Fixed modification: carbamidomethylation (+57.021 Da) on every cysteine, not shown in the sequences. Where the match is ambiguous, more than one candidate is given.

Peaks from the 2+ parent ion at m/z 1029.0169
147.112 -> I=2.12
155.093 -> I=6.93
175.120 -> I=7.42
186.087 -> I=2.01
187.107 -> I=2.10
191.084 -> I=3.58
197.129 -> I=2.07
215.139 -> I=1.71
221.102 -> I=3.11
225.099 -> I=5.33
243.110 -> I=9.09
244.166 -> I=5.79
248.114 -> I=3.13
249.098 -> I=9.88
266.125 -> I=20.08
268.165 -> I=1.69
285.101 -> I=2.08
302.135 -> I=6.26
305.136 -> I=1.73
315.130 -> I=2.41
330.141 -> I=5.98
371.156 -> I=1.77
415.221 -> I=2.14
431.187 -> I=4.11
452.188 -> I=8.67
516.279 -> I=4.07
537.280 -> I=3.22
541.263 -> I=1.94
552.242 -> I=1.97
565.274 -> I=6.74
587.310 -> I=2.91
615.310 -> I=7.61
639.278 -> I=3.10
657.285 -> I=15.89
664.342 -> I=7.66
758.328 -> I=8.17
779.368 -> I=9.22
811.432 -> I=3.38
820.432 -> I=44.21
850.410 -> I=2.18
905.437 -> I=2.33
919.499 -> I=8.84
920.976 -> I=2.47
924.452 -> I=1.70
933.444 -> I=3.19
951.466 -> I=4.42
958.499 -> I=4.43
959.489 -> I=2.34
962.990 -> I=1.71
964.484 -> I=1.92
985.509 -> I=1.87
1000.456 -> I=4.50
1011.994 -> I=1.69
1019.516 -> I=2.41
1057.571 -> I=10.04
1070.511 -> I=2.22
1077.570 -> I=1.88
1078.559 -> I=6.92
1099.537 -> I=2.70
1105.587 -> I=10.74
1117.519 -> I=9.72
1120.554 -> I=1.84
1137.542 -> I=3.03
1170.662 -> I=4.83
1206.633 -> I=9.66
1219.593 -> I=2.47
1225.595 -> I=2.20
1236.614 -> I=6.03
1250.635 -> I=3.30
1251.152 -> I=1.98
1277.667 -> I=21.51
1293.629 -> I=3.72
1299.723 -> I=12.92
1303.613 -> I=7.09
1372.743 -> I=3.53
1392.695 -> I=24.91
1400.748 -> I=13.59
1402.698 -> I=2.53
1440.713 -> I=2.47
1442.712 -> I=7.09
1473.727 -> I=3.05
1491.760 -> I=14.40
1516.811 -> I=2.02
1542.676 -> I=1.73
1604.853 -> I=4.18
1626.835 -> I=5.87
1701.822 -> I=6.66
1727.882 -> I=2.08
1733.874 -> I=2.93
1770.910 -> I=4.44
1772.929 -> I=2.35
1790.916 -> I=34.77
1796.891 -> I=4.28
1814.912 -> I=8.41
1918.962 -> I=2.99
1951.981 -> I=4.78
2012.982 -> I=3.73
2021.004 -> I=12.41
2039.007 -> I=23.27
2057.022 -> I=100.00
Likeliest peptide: TDREIPVFVLETPETSHS
Probability: 0.99
Alternative assignments: none
PTMs: none; Elemental formula: C90H141N23O32; Monoisotopic mass: 2056.0113 Da; Error: +3.9 ppm; Cleavages seen: 12 of 17; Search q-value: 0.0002; Protein match: Nitroreductase (SRIMR7_00860, A0ABY3YWQ8); Protein positions: 132-149; Species: Streptomyces rimosus; Residues whose order the peaks leave open: T1-D2, R3-I5, P6-V7, P13-E14
Annotation: y2 243.110, y3 330.141, y4 431.187, y6 657.285, y7 758.328, y9 1000.456, y10 1099.537, y13 1442.712, y16++ 920.976, b5 615.310, b7 811.432, b8 958.499, b9 1057.571, b10 1170.662, b12 1400.748, b14 1626.835, b15 1727.882, b16 1814.912, b17 1951.981, y2-H2O 225.099, y6-H2O 639.278, y10-H2O++ 541.263, b16-H2O 1796.891, a12 1372.743, prec 2057.022, int(PETSH) 552.242
Apparently also in the isolation window: HQGELVDATWVPFTAQTR [z=2] - y1 175.120, b2 266.125, b4 452.188, b5 565.274, b6 664.342, b7 779.368, y7 820.432, b8 850.410, y8 919.499, y9 1105.587, y10 1206.633, y11 1277.667, y12 1392.695, y13 1491.760, y14 1604.853, y16 1790.916, y17 1918.962

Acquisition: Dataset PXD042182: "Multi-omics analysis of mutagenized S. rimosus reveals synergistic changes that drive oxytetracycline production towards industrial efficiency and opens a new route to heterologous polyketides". The sample originates from Streptomyces rimosus subsp. rimosus. The sample: material: cells. Enzyme: trypsin. Spectra were acquired on Q Exactive HF. Multiply charged fragments may be listed at their singly charged m/z, since the data were charge-deconvoluted.